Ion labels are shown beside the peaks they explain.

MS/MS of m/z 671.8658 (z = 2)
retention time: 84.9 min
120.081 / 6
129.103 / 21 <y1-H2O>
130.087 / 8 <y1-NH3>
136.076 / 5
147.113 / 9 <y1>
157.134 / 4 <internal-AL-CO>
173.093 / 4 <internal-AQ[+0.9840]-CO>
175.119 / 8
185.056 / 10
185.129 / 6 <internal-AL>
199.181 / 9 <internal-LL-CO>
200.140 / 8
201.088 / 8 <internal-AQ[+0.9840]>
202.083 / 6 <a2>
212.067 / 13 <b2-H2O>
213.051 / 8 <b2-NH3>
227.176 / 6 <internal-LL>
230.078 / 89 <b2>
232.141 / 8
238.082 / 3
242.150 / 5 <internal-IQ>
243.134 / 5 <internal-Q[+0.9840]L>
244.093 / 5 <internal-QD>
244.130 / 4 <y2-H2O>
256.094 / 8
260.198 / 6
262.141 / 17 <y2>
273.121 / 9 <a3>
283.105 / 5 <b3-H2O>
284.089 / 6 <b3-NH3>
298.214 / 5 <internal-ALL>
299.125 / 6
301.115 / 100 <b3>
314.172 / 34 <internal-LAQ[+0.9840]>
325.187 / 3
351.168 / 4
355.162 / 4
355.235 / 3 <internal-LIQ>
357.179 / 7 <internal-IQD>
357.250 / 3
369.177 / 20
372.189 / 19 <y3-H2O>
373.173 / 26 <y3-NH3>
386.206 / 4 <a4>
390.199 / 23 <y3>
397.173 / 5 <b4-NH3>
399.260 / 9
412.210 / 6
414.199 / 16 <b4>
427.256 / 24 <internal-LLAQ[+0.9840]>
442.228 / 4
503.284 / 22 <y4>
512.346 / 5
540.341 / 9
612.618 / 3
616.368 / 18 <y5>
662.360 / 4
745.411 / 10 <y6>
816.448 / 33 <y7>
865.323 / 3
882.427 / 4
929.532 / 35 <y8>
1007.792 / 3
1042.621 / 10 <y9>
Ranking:
1. DNALLAQ[+0.9840]LIQDK [almost certain]
Chemical formula: C58H99N15O21
Theoretical neutral mass: 1341.7140 Da
Precursor mass error: +2.3 ppm
Intensity explained: 81%
Cleavages seen: 10 of 11
Order not shown by the fragments: D1-N2

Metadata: This one is from Homo sapiens. Sample details: clinical group: histologically normal; time: fetal; material: brain; extract: basic reversed-phase peptide fractionation; method: basic reversed-phase fractionation, LTQ Orbitrap Elite; fraction: 07. Digestion protease: trypsin. Dissociation method: HCD.